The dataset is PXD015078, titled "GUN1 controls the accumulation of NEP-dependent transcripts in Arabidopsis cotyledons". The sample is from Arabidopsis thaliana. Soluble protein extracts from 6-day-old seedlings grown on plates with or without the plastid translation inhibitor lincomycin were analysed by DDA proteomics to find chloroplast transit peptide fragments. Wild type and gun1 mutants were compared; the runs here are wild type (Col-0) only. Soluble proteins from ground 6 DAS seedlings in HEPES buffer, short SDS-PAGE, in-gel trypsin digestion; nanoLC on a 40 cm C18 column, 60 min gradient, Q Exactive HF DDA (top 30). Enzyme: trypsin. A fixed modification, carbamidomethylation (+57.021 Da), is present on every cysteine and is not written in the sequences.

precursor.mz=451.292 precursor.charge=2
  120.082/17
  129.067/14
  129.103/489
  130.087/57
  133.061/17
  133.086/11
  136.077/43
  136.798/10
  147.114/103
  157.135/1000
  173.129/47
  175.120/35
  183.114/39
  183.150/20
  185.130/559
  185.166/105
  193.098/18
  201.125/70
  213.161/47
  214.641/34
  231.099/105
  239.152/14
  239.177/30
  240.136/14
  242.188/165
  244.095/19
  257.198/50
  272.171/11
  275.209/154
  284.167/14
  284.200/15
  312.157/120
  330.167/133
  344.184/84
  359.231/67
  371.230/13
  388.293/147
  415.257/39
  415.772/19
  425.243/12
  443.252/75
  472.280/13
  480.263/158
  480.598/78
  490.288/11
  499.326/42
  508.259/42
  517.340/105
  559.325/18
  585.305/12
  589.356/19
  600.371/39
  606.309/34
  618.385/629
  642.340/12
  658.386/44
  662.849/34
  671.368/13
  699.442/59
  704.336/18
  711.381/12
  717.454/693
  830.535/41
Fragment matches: y1 +K at 147.114 | y2 +K at 275.209 | y3 +L at 388.293 | y4 +E at 517.340 | y5 +T at 618.385 | y6 +V at 717.454 | y6++ at 359.231 | y7 +L at 830.535 | y7++ at 415.772 | b2 +AL at 185.130 | b3 +V at 284.200 | y1-H2O at 129.103 | y1-NH3 at 130.087 | y2-H2O at 257.198 | y4-H2O at 499.326 | y5-H2O at 600.371 | y6-H2O at 699.442 | a2 at 157.135 | internal-VT-CO at 173.129 | internal-VT-H2O at 183.114 | internal-LV-CO at 185.166 | internal-VT at 201.125 | internal-LV at 213.161 | internal-TE at 231.099 | internal-LK at 242.188 | internal-VTE-H2O at 312.157 | internal-VTE at 330.167 | internal-TEL at 344.184 | internal-ELK at 371.230 | internal-LVTE at 443.252 | internal-TELK at 472.280
Peptide call: ALVTELKK (0.99)
Monoisotopic mass: 900.5644 Da | Share of listed intensity explained: 86% | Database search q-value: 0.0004 | Observed mass: 900.569 Da